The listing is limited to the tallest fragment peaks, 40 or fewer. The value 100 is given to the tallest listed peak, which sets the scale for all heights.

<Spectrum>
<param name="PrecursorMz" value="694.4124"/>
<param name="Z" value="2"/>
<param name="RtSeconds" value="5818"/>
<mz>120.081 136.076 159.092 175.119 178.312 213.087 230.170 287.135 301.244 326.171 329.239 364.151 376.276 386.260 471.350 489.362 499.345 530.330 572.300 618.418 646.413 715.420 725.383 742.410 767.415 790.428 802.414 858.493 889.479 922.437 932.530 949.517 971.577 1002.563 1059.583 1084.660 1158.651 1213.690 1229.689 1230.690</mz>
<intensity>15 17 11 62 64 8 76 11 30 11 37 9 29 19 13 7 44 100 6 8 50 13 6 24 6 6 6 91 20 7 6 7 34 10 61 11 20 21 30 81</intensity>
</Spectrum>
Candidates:
#1 [TMT6plex]-VGLFPDLLER: 99%
Modified residues: a TMT 6/10/11-plex tag on the N-terminus
Calculated mass: 1386.8074 Da
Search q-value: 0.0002
Precursor neutral mass: 1386.810 Da
Ion assignments:
120.08: immonium F
175.12: y1+
213.09: int PD
230.17: tag ion
287.14: y2-NH3+
301.24: a1+
326.17: int PDL
329.24: b1+
386.26: b2+
471.35: a3+
499.35: b3+
530.33: y4+
618.42: a4+
646.41: b4+
725.38: y6-NH3+
742.41: y6+
858.49: b6+
889.48: y7+
971.58: b7+
1002.56: y8+
1059.58: y9+
1084.66: b8+

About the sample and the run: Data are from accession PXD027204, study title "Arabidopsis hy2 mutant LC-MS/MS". Species: Arabidopsis thaliana. The sample: strain: Col-4; material: seedlings; genotype: wild type; medium: half-strength Murashige and Skoog, 1% sucrose, agar; fraction: 5. Digest: trypsin. The measurements used Orbitrap Fusion Lumos as the mass spectrometer and HCD for fragmentation.